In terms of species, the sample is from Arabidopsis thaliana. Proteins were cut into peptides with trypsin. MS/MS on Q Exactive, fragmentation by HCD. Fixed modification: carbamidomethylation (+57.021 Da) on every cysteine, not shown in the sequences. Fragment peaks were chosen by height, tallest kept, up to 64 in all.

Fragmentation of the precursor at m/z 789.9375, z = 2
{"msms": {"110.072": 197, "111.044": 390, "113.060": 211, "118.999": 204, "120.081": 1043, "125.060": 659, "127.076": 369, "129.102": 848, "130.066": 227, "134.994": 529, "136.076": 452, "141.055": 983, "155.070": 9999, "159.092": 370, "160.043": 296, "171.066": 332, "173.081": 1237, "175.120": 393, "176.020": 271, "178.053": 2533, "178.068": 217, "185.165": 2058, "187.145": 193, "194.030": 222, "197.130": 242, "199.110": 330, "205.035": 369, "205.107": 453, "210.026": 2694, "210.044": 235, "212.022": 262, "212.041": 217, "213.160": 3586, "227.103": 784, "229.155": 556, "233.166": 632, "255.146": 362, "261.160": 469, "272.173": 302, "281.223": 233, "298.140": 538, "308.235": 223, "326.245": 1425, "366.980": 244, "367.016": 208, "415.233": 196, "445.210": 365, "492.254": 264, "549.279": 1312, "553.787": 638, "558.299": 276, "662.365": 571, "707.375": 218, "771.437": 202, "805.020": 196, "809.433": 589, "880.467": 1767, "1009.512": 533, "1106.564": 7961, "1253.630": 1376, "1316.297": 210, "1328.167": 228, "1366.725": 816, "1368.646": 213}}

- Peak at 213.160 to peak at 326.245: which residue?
  The residue mass of leucine or isoleucine (L/I) is 113.084, which matches the gap of 113.085.

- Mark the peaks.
  1106.564  y10
213.160  b2
185.165  a2
880.467  y8
326.245  b3
1253.630  y11
549.279  y5
120.081  imm(F)
1366.725  y12
227.103  int PE
553.787  y10^2+
233.166  int LF-CO
809.433  y7
662.365  y6
298.140  int PEA
1009.512  y9
261.160  int LF
136.076  imm(Y)
175.120  y1
445.210  int FPEA
255.146  y2-NH3
199.110  int PE-CO
272.173  y2
492.254  y4
308.235  b3-H2O

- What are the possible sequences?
  LVLFPEAFIGGYPR
Estimated confidence: 99%

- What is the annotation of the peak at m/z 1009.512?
  It is y9 at m/z 1009.512: the last 9 residues (EAFIGGYPR), charge 1+.

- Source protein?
  Nitrilase 3 (NIT3, P46010), residues 60 to 73 (other genes whose proteins hold it: 4).

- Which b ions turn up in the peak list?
  b2 and b3.